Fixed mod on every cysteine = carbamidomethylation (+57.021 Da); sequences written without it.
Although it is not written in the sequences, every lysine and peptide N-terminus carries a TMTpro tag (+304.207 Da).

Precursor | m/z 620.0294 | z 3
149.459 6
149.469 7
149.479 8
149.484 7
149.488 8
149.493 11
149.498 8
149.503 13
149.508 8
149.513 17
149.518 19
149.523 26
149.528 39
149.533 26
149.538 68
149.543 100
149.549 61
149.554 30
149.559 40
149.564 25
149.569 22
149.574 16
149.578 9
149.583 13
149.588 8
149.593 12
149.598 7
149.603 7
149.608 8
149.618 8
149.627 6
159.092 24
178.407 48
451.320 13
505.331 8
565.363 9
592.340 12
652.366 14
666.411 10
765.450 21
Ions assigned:
451.320	y1 +K
565.363	y2 +N
666.411	y3 +T
505.331	b2 +TV
652.366	b3 +M[Oxidation]
765.450	b4 +L
159.092	Imm-W
Best candidate: TVM[Oxidation]LWLQTNK (moderate)
Neutral mass: 1857.066 Da

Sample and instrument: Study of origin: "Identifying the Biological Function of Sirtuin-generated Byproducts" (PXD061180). The biological source of the sample is Homo sapiens. Recorded for this sample: strain: HCT116; material: cell lysate; extract: soluble fraction after 48-58 °C heat gradient; multiplexed treatments: water control, O-acetyl-ADP-ribose, ADP-ribose, nicotinamide, NAD, AMP (1 mM each). The digesting enzyme was trypsin. Spectra were acquired by HCD fragmentation; the instrument was Orbitrap Fusion Lumos.